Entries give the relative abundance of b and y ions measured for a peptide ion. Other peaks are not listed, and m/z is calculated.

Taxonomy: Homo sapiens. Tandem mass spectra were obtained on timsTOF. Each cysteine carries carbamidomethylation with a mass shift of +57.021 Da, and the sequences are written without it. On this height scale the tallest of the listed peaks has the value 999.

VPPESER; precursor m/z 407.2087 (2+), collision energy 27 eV
197.128	221 b2
304.162	117 y2
510.256	218 b5
520.236	287 y4
617.289	999 y5
639.298	350 b6
714.342	215 y6

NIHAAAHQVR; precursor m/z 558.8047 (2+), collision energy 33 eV
365.193	643 b3
402.246	465 y3
507.267	671 b5
539.305	903 y4
578.305	68 b6
610.342	794 y5
681.379	705 y6
715.363	349 b7
752.416	999 y7
889.475	438 y8

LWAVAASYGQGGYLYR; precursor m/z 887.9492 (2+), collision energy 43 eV
371.208	899 b3
541.313	861 b5
614.330	999 y4
728.373	949 y6
856.431	662 y7
862.446	612 b8
913.453	749 y8
1076.516	687 y9
1163.548	649 y10
1234.585	624 y11
1305.622	662 y12
1475.728	112 y14

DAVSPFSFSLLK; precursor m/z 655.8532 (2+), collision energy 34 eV
286.140	492 b3
373.172	536 b4
373.281	411 y3
460.313	287 y4
694.413	514 y6
841.482	521 y7
938.535	999 y8
1025.567	411 y9